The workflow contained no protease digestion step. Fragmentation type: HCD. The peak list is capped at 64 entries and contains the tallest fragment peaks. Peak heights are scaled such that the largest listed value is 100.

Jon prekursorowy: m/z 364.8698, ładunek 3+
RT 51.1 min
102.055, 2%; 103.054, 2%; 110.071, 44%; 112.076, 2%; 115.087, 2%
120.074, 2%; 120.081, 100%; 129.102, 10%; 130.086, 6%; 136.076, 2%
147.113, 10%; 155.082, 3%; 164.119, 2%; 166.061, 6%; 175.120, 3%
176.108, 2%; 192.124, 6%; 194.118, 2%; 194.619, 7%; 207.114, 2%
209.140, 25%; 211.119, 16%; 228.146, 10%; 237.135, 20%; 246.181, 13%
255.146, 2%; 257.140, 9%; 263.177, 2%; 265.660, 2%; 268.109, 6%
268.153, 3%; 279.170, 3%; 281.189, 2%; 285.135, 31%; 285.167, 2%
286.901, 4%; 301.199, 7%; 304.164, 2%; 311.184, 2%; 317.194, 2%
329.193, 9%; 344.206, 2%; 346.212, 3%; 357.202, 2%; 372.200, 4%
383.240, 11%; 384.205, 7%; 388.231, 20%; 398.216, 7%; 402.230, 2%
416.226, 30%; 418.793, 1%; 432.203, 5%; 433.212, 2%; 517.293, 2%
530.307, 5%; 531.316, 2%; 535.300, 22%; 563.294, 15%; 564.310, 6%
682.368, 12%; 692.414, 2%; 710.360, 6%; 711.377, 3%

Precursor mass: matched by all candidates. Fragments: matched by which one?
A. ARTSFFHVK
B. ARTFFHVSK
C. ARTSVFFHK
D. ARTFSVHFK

The answer is ARTSFFHVK, option A. Matched b and y ions: 11 for A, 3 for B, 4 for C and 6 for D.

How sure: secure
Identified fragments: 120.081 -> Imm-F, 110.071 -> Imm-H, 285.135 -> FH internal, 416.226 -> b4, 209.140 -> HV-CO internal, 535.300 -> a5, 237.135 -> HV internal, 388.231 -> a4, 211.119 -> b2-NH3, 563.294 -> b5, 246.181 -> y2, 682.368 -> a6, 383.240 -> y3, 129.102 -> y1-H2O, 228.146 -> b2, 147.113 -> y1, 257.140 -> FH-CO internal, 329.193 -> b3, 384.205 -> FHV internal, 398.216 -> b4-H2O, 301.199 -> a3, 710.360 -> b6, 130.086 -> y1-NH3, 192.124 -> y3²⁺, 432.203 -> FFH internal, 530.307 -> y4, 265.660 -> y4²⁺, 311.184 -> b3-H2O